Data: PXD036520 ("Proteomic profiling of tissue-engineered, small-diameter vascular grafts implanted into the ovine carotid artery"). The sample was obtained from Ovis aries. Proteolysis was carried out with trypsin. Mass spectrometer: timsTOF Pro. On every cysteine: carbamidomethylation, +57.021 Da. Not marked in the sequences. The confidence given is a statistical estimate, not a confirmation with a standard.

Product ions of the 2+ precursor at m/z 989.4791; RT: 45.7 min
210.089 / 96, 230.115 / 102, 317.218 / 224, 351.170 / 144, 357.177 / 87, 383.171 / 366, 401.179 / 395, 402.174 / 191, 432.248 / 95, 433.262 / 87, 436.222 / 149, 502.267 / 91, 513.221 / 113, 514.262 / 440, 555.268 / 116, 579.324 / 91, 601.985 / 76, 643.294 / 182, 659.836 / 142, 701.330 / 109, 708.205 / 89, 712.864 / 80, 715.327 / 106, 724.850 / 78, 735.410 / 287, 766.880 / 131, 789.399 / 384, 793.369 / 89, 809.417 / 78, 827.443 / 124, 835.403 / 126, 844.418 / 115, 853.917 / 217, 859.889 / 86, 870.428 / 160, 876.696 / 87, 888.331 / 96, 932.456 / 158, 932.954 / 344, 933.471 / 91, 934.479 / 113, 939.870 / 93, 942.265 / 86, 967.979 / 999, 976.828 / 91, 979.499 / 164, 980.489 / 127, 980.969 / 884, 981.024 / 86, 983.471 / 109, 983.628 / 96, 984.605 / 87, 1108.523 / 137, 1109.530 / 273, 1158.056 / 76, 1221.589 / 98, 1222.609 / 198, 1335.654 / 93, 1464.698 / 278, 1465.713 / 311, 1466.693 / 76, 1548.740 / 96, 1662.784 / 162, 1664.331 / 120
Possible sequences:
1. (carb)-AGTQIENIEEDFRDGLK 0.90
Molecular formula: C83H132N24O32; Monoisotopic mass: 1976.9439 Da; Precursor error: -0.2 ppm; Share of listed intensity explained: 50%; Bond coverage: 11 of 16; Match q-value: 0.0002
Fragment annotation: internal-TQ 230.115, y3 317.218, internal-IEN 357.177, b4-H2O 383.171, b4 401.179, y4 432.248, b5 514.262, b6 643.294, y6 735.410, y13(2+) 789.399, y14-H2O(2+) 844.418, b15(2+) 859.889, b8 870.428, y16(2+) 932.456, y16(2+) isotope 932.954, y8 979.499, prec-H2O(2+) 980.489, prec-NH3(2+) 980.969, y9 1108.523, y10 1221.589, y11 1335.654, y12 1464.698, y12 isotope 1465.713